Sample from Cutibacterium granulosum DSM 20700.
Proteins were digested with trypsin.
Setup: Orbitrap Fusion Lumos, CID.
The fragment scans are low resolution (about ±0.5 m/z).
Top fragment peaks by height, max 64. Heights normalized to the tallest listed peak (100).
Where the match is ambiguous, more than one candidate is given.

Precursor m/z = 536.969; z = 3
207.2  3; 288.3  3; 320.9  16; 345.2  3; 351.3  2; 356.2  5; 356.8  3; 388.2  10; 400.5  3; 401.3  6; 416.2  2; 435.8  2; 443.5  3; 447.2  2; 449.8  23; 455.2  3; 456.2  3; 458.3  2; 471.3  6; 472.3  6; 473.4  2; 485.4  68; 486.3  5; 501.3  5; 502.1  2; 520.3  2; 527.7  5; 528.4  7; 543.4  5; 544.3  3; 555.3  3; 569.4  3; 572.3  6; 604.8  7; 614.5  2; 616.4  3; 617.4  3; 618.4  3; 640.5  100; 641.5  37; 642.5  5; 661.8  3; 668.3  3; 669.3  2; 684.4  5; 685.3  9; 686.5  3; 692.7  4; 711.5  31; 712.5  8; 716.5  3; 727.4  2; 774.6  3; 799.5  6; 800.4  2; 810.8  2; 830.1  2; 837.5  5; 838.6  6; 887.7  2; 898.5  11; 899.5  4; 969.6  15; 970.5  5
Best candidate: RGMPLEDVAPAALLR
P(correct): 0.99
PTMs: none | Chemical formula: C70H121N21O20S | Intensity explained: 70% | Cleavages seen: 10 of 14 | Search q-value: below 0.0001 | Organism: Cutibacterium granulosum | Neutral mass: 1607.885 Da | Order not shown by the fragments: R1-M3, P4-L5, L14-R15
Peak identities: 288.3 = y_2, 320.9 = y_6^2, 345.2 = b_3, 401.3 = y_3, 449.8 = b_8^2, 472.3 = y_4, 473.4 = y_4 iso1, 485.4 = b_9^2, 543.4 = y_5, 555.3 = b_5, 569.4 = b_11^2, 640.5 = y_6, 641.5 = y_6 iso1, 684.4 = b_6, 711.5 = y_7, 712.5 = y_7 iso1, 799.5 = b_7, 800.4 = b_7 iso1, 898.5 = b_8, 899.5 = b_8 iso1, 969.6 = b_9, 970.5 = b_9 iso1